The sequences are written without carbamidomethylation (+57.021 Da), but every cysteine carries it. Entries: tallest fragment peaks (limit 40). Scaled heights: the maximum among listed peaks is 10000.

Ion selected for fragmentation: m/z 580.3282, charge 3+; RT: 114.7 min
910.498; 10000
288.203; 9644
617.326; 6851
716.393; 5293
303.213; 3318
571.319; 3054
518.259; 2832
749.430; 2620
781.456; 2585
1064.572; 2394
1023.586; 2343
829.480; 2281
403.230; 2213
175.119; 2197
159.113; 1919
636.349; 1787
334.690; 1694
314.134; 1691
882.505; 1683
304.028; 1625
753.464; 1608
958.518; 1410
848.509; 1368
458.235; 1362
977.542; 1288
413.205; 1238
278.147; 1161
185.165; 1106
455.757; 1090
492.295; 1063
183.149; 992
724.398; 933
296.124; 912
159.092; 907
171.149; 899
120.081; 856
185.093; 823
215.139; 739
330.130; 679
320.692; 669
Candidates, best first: {"SVDRIPIEIVVDDLR": "99%"}
Precursor error: +0.2 ppm
Bond coverage: 11 of 14
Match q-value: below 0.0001
Neutral mass: 1737.963 Da
Order taken from the database: S1-R4
Assignments:
159.113  a2
175.119  y1
288.203  y2
330.130  internal VDD
334.690  b6^2
403.230  y3
455.757  b8^2
458.235  b4
518.259  y4
571.319  b5
617.326  y5
716.393  y6
753.464  a7
781.456  b7
829.480  y7
882.505  a8
910.498  b8
958.518  y8
1023.586  b9

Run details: Taxonomy: Helicobacter cinaedi CCUG 18818 = ATCC BAA-847. Conditions of this sample: strain: ATCC BAA-847. For digestion, trypsin was used. MS instrument: Q Exactive HF.